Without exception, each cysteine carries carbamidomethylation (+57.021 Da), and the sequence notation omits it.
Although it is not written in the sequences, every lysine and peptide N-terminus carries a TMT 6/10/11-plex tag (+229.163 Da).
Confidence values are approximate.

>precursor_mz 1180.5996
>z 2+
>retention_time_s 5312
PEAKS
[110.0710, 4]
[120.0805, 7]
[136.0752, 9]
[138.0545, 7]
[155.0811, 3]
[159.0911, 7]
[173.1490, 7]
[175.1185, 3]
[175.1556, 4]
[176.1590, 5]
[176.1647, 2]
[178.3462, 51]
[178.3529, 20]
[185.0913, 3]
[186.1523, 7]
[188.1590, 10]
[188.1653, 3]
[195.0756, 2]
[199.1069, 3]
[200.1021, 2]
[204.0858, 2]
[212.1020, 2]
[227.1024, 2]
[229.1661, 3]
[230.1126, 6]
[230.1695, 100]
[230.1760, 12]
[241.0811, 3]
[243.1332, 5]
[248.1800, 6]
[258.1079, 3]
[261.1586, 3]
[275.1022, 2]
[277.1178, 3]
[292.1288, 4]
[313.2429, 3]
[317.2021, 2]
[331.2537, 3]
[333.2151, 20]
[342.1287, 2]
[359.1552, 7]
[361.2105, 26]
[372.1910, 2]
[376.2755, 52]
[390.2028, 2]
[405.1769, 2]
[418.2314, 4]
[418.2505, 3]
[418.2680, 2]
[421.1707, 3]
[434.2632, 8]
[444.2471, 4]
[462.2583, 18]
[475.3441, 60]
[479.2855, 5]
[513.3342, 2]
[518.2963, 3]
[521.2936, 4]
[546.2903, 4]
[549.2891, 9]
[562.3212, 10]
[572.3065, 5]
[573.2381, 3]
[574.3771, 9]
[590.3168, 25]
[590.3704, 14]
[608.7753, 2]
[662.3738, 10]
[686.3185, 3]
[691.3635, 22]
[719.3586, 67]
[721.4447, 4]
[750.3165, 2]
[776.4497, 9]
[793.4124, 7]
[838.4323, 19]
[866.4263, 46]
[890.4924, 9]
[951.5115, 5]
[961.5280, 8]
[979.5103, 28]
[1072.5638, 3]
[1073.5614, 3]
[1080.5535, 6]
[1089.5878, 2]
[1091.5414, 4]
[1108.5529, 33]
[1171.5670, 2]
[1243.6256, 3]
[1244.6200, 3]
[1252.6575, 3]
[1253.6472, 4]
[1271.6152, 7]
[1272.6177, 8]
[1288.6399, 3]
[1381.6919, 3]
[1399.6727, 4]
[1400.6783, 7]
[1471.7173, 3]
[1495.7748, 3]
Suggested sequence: MTQEFLEYQANWDVK (0.99)
Modified residues: only the fixed ones
Molecular formula: C102[13C]8H164N22[15N]2O31S
Monoisotopic mass: 2359.1924 Da
Explained intensity: 73%
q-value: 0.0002
Protein: Epididymis-specific alpha-mannosidase (Man2b2, O54782)
Organism: Mus musculus
Observed mass: 2359.185 Da
Residues the ladder does not order: none
Marked peaks:
120.0805,immonium F
136.0752,immonium Y
159.0911,immonium W
200.1021,internal-QA
212.1020,internal-TQ-H2O
230.1126,internal-TQ
230.1695,cleaved tag
243.1332,internal-LE
258.1079,internal-QE
261.1586,internal-FL
277.1178,internal-EF
292.1288,internal-YQ
333.2151,a1
359.1552,internal-TQE
361.2105,b1
372.1910,internal-EFL-H2O
376.2755,y1
390.2028,internal-EFL
405.1769,internal-QEF
421.1707,internal-EYQ
434.2632,a2
444.2471,b2-H2O
462.2583,b2
475.3441,y2
562.3212,a3
572.3065,b3-H2O
590.3168,b3
590.3704,y3
691.3635,a4
719.3586,b4
776.4497,y4
838.4323,a5
866.4263,b5
890.4924,y5
951.5115,a6
961.5280,y6
979.5103,b6
1072.5638,y7-NH3
1073.5614,y7-NH3 iso1
1080.5535,a7
1089.5878,y7
1108.5529,b7
1243.6256,a8
1244.6200,a8 iso1
1252.6575,y8
1271.6152,b8
1272.6177,b8 iso1
1381.6919,y9
1399.6727,b9
1400.6783,b9 iso1

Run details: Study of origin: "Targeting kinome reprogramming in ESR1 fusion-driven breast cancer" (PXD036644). Species in the dataset: Homo sapiens and Mus musculus. Conditions of this sample: material: patient-derived xenograft tumor; clinical group: ER-positive breast cancer; fraction: 04. Cleaved with trypsin. Note that the data were acquired on LTQ Orbitrap with HCD fragmentation.